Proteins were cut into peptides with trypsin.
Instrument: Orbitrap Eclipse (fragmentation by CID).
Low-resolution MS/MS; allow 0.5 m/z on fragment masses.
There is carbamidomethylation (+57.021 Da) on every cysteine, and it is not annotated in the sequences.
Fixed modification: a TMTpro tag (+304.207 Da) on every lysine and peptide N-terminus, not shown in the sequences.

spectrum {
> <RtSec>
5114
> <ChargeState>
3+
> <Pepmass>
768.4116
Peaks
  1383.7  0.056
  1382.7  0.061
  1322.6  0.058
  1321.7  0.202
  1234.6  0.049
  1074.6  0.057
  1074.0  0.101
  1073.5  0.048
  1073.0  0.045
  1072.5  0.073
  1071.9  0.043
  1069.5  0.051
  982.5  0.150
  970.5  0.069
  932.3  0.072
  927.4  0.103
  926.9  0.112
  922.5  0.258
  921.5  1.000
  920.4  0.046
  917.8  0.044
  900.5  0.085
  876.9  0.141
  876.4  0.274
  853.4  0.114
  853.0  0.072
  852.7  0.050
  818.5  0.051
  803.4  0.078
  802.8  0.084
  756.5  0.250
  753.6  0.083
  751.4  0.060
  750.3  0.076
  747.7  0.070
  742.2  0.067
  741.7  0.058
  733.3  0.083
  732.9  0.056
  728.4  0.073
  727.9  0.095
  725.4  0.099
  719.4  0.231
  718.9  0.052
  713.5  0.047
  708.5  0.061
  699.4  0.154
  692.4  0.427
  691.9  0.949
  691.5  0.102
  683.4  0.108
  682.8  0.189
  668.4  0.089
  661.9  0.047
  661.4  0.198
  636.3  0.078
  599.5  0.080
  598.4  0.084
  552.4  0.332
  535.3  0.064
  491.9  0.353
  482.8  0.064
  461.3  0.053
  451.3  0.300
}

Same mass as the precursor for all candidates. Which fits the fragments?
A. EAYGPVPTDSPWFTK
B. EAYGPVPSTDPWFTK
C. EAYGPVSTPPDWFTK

Answer: A

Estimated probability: 0.99
Peak labels: y1 = 451.3 | y2 = 552.4 | y3 = 699.4 | y5 = 982.5 | y5^2 = 491.9 | y6 = 1069.5 | y9 = 1382.7 | y9^2 = 691.9 | y10^2 = 741.7 | y12^2 = 818.5 | y13^2 = 900.5 | b3 = 668.4 | b4 = 725.4 | b6 = 921.5 | b9 = 1234.6 | b10 = 1321.7 | b10^2 = 661.4 | b12^2 = 802.8 | b13^2 = 876.4 | b14^2 = 926.9 | y9-H2O^2 = 682.8 | b6 isotope = 922.5 | b10 isotope = 1322.6 | y9 isotope = 1383.7